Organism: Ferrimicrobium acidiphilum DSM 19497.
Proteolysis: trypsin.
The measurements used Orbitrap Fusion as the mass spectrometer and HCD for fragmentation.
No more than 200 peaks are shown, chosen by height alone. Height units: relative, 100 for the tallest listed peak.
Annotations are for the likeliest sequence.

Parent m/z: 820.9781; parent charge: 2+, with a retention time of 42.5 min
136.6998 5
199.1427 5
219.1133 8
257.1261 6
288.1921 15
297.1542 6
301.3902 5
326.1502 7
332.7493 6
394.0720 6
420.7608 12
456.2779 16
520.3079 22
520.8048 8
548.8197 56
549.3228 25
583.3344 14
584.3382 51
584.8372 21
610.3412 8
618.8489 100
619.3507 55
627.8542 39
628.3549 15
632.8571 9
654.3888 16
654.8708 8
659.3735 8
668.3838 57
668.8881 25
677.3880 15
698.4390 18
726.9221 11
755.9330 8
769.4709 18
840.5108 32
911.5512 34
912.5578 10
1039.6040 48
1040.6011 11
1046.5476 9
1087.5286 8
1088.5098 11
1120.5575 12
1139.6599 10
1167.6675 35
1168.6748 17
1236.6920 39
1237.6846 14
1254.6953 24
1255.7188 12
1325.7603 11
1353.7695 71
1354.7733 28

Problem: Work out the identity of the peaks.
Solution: 288.1921 (y3); 219.1133 (b2); 698.4390 (b6); 769.4709 (b7); 840.5108 (b8); 420.7608 (b8^2+); 911.5512 (b9); 456.2779 (b9^2+); 1039.6040 (b10); 520.3079 (b10^2+); 548.8197 (b11^2+); 1167.6675 (b12); 584.3382 (b12^2+); 1254.6953 (b13); 627.8542 (b13^2+); 1353.7695 (b14); 677.3880 (b14^2+); 726.9221 (b15^2+); 1236.6920 (b13-H2O); 618.8489 (b13-H2O^2+); 668.3838 (b14-H2O^2+); 199.1427 (VV internal); 257.1261 (AQG internal); 520.8048 (b10^2+ isotope); 549.3228 (b11^2+ isotope); 584.8372 (b12^2+ isotope); 619.3507 (b13-H2O^2+ isotope); 628.3549 (b13^2+ isotope); 668.8881 (b14-H2O^2+ isotope); 912.5578 (b9 isotope); 1040.6011 (b10 isotope); 1168.6748 (b12 isotope); 1237.6846 (b13-H2O isotope); 1354.7733 (b14 isotope)

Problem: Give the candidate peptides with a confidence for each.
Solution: AFRPLLAAAQGASVVGL
Certainty: 99%
Also possible: n/a

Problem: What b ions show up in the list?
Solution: b2, b6, b7, b8, b9, b10, b11, b12, b13, b14 and b15.

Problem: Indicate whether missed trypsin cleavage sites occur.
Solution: No missed cleavages.

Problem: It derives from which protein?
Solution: Enoyl-[acyl-carrier-protein] reductase [NADH] (inhA, A0A0D8FYU6), residues 129 to 145.

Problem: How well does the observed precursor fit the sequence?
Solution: A theoretical m/z of 820.9778 puts the error at +0.4 ppm.